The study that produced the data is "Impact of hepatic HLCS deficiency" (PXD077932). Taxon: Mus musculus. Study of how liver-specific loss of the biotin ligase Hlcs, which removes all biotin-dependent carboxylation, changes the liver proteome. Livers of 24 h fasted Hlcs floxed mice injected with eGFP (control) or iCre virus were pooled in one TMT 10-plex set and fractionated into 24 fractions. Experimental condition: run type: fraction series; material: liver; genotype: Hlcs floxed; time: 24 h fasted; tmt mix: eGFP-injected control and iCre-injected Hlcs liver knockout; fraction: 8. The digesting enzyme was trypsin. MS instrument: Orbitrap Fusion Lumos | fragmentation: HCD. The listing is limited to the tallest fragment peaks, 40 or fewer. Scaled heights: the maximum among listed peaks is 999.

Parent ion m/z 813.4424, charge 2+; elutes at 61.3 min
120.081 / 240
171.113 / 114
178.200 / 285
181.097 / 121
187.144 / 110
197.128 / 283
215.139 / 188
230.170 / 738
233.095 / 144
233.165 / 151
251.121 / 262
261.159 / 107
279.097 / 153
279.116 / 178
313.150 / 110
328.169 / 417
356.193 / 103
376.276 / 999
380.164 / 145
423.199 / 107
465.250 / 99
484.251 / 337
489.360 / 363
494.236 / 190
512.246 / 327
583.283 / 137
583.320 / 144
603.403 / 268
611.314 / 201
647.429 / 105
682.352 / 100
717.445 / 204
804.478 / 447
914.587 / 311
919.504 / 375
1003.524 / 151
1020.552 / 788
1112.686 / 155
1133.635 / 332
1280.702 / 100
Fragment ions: 376.276 -> y1 | 489.360 -> y2 | 603.403 -> y3 | 717.445 -> y4 | 804.478 -> y5 | 919.504 -> y6 | 1020.552 -> y7 | 1133.635 -> y8 | 1280.702 -> y9 | 215.139 -> b2 | 1003.524 -> y7-NH3 | 197.128 -> b2-H2O | 328.169 -> b3-H2O | 187.144 -> a2 | 233.095 -> internal TM | 233.165 -> internal FL-CO | 251.121 -> internal MF-CO | 261.159 -> internal FL | 279.116 -> internal MF | 380.164 -> internal TMF | 120.081 -> Imm-F | 230.170 -> intact tag
Putative IDs:
  LTMFLTDSNNIK[+229.1629]: 99%
Formula: C69[13C]4H121N16[15N]O22S; Calculated monoisotopic mass: 1624.8697 Da; Error: +0.3 ppm; Explained intensity: 69%; Protein: Lysine--tRNA ligase (Kars1, Q99MN1); Residues whose order the peaks leave open: L1-T2